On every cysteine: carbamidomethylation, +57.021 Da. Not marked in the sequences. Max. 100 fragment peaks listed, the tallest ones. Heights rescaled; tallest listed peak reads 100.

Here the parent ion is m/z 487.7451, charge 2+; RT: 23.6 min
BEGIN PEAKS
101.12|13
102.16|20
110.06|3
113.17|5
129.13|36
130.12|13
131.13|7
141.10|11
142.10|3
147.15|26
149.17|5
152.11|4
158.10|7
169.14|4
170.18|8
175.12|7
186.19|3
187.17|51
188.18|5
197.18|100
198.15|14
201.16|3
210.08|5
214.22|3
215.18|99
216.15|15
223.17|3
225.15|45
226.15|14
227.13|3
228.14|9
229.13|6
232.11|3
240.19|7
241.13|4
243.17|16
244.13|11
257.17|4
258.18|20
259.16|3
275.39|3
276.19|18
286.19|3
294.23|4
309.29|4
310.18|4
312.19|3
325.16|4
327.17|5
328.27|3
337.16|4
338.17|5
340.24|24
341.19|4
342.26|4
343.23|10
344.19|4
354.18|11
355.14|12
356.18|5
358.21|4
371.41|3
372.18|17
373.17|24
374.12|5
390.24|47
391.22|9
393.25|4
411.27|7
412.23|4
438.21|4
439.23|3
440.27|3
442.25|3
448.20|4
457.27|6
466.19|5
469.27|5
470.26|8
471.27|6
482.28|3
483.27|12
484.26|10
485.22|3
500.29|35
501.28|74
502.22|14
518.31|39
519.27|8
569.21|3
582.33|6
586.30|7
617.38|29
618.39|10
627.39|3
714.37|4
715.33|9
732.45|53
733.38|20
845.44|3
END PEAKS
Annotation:
  147.15 y1
  276.19 y2
  390.24 y3
  518.31 y4
  617.38 y5
  732.45 y6
  845.44 y7
  243.17 b2
  358.21 b3
  457.27 b4
  129.13 y1-H2O
  258.18 y2-H2O
  372.18 y3-H2O
  373.17 y3-NH3
  501.28 y4-NH3
  714.37 y6-H2O
  715.33 y6-NH3
  225.15 b2-H2O
  340.24 b3-H2O
  102.16 a1
  215.18 a2
  374.12 y3-NH3 isotope
  391.22 y3 isotope
  502.22 y4-NH3 isotope
  519.27 y4 isotope
  618.39 y5 isotope
  733.38 y6 isotope
Candidates, best first: {"ELDVQNEK": 0.99}
Formula: C40H67N11O17; Calculated mass: 973.4716 Da; Error: +4.1 ppm; Explained intensity: 53%; Cleavages seen: 7 of 7; From protein: Flagellar attachment zone protein 1 conserved domain-containing protein (Tb07.28B13.760, Q57WE8); Species: Trypanosoma brucei; Precursor neutral mass: 973.476 Da

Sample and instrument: The sample was obtained from Trypanosoma brucei. Experimental condition: strain: procyclic form 29-13; material: mitochondrial extract; extract: streptavidin pulldown of biotinylated proteins; genotype: RESC8-TurboID, RESC14 RNAi. Proteins were subjected to digestion with trypsin. Fragmentation: HCD; instrument: Orbitrap Fusion Lumos. MS2 resolution: low (0.5 m/z tolerance).